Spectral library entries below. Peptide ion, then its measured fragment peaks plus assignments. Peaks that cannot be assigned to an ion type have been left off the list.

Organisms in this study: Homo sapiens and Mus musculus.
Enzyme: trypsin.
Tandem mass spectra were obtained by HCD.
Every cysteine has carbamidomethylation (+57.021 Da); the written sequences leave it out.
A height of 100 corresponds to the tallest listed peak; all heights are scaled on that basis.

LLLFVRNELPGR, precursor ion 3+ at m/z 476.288
120.080 18 F immonium
175.119 6 y1+
199.180 34 a2+
227.175 14 b2+
233.165 4 LF-CO internal
261.158 3 LF internal
312.166 5 y3-NH3+
329.192 6 y3+
421.237 4 y7++
442.275 5 y4+
470.770 5 y8++
535.788 2 y9-NH3++
544.303 29 y9++
592.329 4 y10-NH3++
600.845 100 y10++
657.388 26 y11++
685.365 3 y6+
824.431 3 y7-NH3+
923.511 4 y8-NH3+
1070.570 2 y9-NH3+
Conf.: 0.99